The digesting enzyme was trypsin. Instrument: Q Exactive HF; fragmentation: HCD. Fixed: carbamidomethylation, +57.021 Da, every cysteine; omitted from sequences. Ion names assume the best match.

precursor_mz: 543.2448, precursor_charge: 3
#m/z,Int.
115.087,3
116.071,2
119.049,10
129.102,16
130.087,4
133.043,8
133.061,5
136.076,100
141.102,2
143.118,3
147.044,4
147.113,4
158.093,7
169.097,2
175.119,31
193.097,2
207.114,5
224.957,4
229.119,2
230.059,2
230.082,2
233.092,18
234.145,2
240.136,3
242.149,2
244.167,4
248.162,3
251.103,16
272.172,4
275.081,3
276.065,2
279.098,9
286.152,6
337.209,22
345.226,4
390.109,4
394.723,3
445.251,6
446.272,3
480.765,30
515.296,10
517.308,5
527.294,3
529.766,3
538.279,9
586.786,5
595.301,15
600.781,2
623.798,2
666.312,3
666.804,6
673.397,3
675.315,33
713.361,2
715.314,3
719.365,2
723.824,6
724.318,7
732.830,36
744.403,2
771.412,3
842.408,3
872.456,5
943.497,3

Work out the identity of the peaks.
mz,ion
175.119,y1 +R
345.226,y3 +GL
446.272,y4 +T
517.308,y5 +A
337.209,y6(2+) +R
394.723,y7(2+) +D
445.251,y8(2+) +T
480.765,y9(2+) +A
538.279,y10(2+) +D
595.301,y11(2+) +N
675.315,y12(2+) +C
732.830,y13(2+) +D
279.098,b2 +YD
158.093,y1-17
771.412,y7-17
872.456,y8-17
943.497,y9-17
529.766,y10-17(2+)
586.786,y11-17(2+)
666.312,y12-18(2+)
666.804,y12-17(2+)
723.824,y13-18(2+)
724.318,y13-17(2+)
251.103,a2
275.081,int(CN)
276.065,int(DC)
390.109,int(DCN)
133.043,imm C(cam)
136.076,imm Y

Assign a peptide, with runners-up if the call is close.
1. YDCNDATDRATGLR [very high]

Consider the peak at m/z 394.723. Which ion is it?
You are looking at y7(2+) at m/z 394.723, which corresponds to the last 7 residues (DRATGLR), charge 2+.